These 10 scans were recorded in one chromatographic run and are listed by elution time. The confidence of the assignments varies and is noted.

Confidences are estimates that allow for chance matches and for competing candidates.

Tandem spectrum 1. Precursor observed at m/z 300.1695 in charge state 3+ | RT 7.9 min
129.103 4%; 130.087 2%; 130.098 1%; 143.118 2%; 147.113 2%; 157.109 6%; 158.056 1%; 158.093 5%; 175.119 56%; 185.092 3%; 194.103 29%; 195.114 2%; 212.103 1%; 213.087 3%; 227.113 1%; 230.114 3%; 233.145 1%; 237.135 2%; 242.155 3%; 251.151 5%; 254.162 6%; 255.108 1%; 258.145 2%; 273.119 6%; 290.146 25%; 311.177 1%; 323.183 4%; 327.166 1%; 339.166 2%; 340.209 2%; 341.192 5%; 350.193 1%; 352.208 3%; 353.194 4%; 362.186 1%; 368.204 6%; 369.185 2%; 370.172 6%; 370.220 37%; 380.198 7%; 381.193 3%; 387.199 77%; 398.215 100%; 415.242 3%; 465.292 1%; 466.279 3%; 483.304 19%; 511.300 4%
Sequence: RPSGIPDR isolated at M+1, probability 0.99
Annotation: 175.12: y1, 290.15: y2, 387.20: y3, 194.10: y3++, 254.16: b2, 341.19: b3, 398.22: b4, 511.30: b5, 157.11: y1-H2O, 158.09: y1-NH3, 273.12: y2-NH3, 369.19: y3-H2O, 370.17: y3-NH3, 237.14: b2-NH3, 323.18: b3-H2O, 381.19: b4-NH3, 370.22: a4, 483.30: a5, 185.09: internal PS, 213.09: internal PD, 258.15: internal SGI

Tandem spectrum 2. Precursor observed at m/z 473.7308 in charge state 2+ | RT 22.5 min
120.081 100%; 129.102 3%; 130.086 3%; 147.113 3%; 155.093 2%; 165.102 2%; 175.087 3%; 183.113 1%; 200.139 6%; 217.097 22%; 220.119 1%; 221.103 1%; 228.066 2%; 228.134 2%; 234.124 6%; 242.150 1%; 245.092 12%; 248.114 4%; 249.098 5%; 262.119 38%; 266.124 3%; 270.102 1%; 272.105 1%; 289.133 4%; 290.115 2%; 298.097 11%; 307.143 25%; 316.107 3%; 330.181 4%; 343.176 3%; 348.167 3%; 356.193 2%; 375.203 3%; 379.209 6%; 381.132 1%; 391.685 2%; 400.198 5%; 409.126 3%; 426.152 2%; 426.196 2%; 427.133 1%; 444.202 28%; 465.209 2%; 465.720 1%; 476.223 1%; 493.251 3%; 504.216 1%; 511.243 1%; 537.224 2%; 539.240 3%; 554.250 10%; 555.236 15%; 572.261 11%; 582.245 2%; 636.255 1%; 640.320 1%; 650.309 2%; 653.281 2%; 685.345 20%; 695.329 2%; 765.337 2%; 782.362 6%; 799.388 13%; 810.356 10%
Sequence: FNIQHC[Carbamidomethyl]K, probability 0.99
Annotation: 147.11: y1, 307.14: y2, 444.20: y3, 572.26: y4, 685.35: y5, 343.18: y5++, 799.39: y6, 400.20: y6++, 262.12: b2, 375.20: b3, 640.32: b5, 129.10: y1-H2O, 130.09: y1-NH3, 289.13: y2-H2O, 290.12: y2-NH3, 554.25: y4-H2O, 555.24: y4-NH3, 782.36: y6-NH3, 391.69: y6-NH3++, 245.09: b2-NH3, 234.12: a2, 200.14: internal NI-CO, 228.13: internal NI, 242.15: internal IQ, 266.12: internal QH, 270.10: internal HC[Carbamidomethyl]-CO, 298.10: internal HC[Carbamidomethyl], 356.19: internal NIQ, 379.21: internal IQH, 426.15: internal QHC[Carbamidomethyl], 493.25: internal NIQH, 539.24: internal IQHC[Carbamidomethyl], 120.08: immonium F

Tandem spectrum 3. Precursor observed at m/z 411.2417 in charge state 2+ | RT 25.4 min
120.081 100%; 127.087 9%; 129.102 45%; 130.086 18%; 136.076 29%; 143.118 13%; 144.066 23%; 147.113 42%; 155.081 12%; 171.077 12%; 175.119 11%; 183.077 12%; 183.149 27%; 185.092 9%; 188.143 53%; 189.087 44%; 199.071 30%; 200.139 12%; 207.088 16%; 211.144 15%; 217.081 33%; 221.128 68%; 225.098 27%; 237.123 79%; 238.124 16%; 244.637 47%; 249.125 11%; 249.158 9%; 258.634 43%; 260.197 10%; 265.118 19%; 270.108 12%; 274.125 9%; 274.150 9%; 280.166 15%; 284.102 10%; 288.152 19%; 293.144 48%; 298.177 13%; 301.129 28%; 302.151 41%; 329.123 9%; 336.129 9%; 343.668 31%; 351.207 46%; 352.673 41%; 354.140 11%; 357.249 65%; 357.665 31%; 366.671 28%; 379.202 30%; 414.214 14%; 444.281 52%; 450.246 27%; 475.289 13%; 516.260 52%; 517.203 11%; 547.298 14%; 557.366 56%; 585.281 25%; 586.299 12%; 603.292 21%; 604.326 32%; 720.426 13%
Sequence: unknown

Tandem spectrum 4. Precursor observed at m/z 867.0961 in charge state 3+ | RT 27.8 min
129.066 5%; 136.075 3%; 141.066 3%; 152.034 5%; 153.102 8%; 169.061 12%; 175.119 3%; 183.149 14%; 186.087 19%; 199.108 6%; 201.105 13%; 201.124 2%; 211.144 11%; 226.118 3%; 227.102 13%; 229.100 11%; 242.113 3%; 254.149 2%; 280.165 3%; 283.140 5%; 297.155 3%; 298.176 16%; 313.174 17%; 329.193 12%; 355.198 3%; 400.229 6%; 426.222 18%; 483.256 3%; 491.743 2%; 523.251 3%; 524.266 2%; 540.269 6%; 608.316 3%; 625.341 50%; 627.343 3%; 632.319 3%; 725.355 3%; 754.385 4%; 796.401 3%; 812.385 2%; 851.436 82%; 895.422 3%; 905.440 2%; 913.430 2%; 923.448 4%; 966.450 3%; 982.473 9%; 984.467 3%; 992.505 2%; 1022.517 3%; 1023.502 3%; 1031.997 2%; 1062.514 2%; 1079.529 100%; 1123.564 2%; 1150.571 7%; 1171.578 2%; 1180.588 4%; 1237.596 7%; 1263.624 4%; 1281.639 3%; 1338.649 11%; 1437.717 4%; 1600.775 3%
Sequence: GQPLSPEK[Hex]YVTSAPMPEPQAPGR, probability 0.90
Annotation: 175.12: y1, 329.19: y3, 400.23: y4, 625.34: y6, 313.17: y6++, 754.39: y7, 851.44: y8, 426.22: y8++, 982.47: y9, 491.74: y9++, 1079.53: y10, 540.27: y10++, 1150.57: y11, 1237.60: y12, 1338.65: y13, 1437.72: y14, 1600.78: y15, 186.09: b2, 283.14: b3, 483.26: b5, 725.36: b12++, 923.45: b16++, 608.32: y6-NH3, 169.06: b2-NH3, 183.15: internal PL-CO, 199.11: internal PE-CO, 201.11: internal PM-CO, 201.12: internal LS, 211.14: internal PL, 226.12: internal QP, 227.10: internal PE, 229.10: internal PM, 280.17: internal PLS-H2O, 297.16: internal PQA, 298.18: internal PLS, 523.25: internal PEPQA, 136.08: immonium Y

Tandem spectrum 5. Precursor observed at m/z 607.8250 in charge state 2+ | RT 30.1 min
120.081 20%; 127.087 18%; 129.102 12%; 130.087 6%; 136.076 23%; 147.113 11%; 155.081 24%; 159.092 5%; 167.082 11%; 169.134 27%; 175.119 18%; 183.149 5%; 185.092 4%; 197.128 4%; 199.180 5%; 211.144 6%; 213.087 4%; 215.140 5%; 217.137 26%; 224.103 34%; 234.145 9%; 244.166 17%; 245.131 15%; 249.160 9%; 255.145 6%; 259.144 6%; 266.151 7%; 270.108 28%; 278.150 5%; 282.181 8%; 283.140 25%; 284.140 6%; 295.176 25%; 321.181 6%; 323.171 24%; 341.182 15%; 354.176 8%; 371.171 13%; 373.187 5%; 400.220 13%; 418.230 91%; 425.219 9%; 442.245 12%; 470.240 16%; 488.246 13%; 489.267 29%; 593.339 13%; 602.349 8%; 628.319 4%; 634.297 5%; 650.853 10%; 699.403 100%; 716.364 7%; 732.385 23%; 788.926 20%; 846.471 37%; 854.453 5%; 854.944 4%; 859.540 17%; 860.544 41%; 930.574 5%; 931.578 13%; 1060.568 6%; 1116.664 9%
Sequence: GPS[Formyl]VFPLAPSSK, probability 0.85
Annotation: 147.11: y1, 234.15: y2, 321.18: y3, 418.23: y4, 489.27: y5, 602.35: y6, 699.40: y7, 846.47: y8, 1060.57: y10, 155.08: b2, 270.11: b3, 129.10: y1-H2O, 130.09: y1-NH3, 400.22: y4-H2O, 127.09: a2, 282.18: internal PLA, 120.08: immonium F

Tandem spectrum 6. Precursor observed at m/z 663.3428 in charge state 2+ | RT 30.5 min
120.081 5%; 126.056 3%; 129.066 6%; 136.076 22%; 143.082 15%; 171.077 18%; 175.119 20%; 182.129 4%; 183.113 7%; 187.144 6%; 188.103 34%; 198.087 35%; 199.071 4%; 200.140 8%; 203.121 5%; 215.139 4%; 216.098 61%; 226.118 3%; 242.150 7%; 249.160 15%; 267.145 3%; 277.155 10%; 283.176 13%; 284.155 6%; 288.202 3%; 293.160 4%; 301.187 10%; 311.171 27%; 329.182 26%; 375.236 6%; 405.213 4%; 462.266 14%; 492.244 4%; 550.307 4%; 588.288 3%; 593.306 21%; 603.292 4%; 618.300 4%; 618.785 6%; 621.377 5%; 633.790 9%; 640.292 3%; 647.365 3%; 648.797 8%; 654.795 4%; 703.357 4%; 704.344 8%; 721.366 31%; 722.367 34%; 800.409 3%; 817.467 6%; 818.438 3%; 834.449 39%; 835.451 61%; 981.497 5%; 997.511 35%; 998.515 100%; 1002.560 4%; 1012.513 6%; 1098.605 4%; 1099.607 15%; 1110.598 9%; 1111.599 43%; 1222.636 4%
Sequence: NTLYLQMSSLR, probability 0.90
Annotation: 175.12: y1, 288.20: y2, 375.24: y3, 462.27: y4, 593.31: y5, 721.37: y6, 834.45: y7, 997.51: y8, 1110.60: y9, 216.10: b2, 329.18: b3, 492.24: b4, 703.36: y6-H2O, 704.34: y6-NH3, 198.09: b2-H2O, 199.07: b2-NH3, 311.17: b3-H2O, 188.10: a2, 301.19: a3, 187.14: internal TL-CO, 215.14: internal TL, 242.15: internal LQ, 249.16: internal LY-CO, 277.16: internal LY, 405.21: internal YLQ, 136.08: immonium Y

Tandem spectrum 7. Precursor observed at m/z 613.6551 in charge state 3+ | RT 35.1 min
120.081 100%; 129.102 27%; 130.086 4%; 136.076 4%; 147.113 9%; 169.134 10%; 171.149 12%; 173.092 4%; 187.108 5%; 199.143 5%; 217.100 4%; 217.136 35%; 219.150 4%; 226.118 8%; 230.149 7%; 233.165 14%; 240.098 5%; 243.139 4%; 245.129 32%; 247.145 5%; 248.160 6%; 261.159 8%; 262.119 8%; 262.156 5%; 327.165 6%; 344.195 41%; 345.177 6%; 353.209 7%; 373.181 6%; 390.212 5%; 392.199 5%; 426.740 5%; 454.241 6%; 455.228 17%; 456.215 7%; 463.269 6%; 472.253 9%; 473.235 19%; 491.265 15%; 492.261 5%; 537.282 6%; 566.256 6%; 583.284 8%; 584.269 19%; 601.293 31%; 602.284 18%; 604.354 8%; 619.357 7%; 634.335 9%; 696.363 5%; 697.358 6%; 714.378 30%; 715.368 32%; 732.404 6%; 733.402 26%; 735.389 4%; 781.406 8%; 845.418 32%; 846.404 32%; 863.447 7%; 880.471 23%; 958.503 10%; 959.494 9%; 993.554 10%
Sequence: FNKPFVFLMIEQN[Ammonia-loss]TK, probability 0.70 or FNKPFVFLMIEQ[Ammonia-loss]NTK, probability 0.05
Annotation for the leading candidate: 147.11: y1, 248.16: y2, 345.18: y3, 173.09: y3++, 473.24: y4, 602.28: y5, 715.37: y6, 846.40: y7, 959.49: y8, 262.12: b2, 390.21: b3, 634.34: b5, 733.40: b6, 880.47: b7, 993.55: b8, 129.10: y1-H2O, 130.09: y1-NH3, 230.15: y2-H2O, 327.17: y3-H2O, 455.23: y4-H2O, 584.27: y5-H2O, 697.36: y6-H2O, 863.45: b7-NH3, 217.14: internal PF-CO, 219.15: internal FV-CO, 233.17: internal FL-CO, 245.13: internal PF, 247.15: internal FV, 261.16: internal FL, 344.20: internal PFV, 392.20: internal FLM, 491.27: internal PFVF, 604.35: internal PFVFL, 735.39: internal PFVFLM, 120.08: immonium F

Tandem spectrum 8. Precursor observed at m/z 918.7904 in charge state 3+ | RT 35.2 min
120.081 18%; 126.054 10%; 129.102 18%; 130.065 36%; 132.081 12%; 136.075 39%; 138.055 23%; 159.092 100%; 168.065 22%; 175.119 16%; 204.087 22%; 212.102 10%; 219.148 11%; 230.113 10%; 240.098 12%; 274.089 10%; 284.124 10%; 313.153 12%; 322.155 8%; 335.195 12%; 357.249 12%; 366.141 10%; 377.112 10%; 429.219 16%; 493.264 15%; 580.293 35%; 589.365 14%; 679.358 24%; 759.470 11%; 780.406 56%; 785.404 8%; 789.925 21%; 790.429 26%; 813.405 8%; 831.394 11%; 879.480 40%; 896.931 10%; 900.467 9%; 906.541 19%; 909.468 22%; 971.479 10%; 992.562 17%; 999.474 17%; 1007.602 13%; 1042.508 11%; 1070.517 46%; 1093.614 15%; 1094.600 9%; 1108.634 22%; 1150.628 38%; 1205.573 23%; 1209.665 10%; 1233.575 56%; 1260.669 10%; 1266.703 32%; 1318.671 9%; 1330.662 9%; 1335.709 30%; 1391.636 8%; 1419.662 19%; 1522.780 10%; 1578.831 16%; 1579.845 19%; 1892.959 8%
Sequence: not identified

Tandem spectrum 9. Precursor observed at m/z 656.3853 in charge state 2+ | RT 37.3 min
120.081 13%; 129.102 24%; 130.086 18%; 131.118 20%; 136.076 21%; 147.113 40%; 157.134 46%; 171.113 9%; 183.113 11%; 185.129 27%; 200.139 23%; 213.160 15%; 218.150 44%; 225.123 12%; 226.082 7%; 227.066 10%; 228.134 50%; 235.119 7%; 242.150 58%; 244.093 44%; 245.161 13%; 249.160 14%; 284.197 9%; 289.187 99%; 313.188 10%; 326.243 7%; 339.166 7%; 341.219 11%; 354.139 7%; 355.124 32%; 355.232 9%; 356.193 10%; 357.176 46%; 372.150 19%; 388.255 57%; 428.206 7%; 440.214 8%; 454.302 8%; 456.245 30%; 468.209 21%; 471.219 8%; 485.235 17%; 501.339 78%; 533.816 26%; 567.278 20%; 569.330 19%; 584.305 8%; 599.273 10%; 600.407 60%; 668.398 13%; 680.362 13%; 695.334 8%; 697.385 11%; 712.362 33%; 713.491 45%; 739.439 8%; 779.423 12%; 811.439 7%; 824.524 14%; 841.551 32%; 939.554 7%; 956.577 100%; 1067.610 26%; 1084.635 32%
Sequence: [Carbamyl]-ALQDQLVLVAAK, probability 0.70
Annotation: 147.11: y1, 218.15: y2, 289.19: y3, 388.26: y4, 501.34: y5, 600.41: y6, 713.49: y7, 841.55: y8, 956.58: y9, 1084.64: y10, 228.13: b2, 356.19: b3, 471.22: b4, 599.27: b5, 712.36: b6, 129.10: y1-H2O, 130.09: y1-NH3, 824.52: y8-NH3, 939.55: y9-NH3, 1067.61: y10-NH3, 533.82: y10-H2O++, 339.17: b3-NH3, 695.33: b6-NH3, 200.14: a2, 171.11: internal VA, 213.16: internal LV, 242.15: internal LQ, 244.09: internal QD, 284.20: internal LVA, 326.24: internal LVL, 341.22: internal QLV, 355.23: internal LVAA, 357.18: internal LQD, 372.15: internal QDQ, 454.30: internal QLVL, 456.25: internal DQLV, 485.24: internal LQDQ

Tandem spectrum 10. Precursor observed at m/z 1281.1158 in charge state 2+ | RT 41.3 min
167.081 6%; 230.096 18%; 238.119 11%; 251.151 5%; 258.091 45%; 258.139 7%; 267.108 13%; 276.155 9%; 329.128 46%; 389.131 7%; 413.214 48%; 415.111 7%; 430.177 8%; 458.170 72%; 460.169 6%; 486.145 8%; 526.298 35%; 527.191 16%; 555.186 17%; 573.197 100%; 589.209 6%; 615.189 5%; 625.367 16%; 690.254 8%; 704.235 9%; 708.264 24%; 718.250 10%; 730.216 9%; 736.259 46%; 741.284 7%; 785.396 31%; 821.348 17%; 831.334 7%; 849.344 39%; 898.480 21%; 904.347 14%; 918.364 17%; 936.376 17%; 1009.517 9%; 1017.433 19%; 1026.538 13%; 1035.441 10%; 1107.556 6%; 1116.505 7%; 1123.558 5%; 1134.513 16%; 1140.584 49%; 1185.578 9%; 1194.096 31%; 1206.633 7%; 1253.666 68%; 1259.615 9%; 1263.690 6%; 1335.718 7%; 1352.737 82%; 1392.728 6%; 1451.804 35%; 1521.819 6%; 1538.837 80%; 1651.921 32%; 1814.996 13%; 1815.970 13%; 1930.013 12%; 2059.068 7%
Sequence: unknown

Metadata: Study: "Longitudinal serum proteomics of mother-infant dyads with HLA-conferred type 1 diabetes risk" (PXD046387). Species of origin: Homo sapiens. The proteins had been digested by trypsin. Fragment spectra were generated by HCD and measured on Q Exactive HF.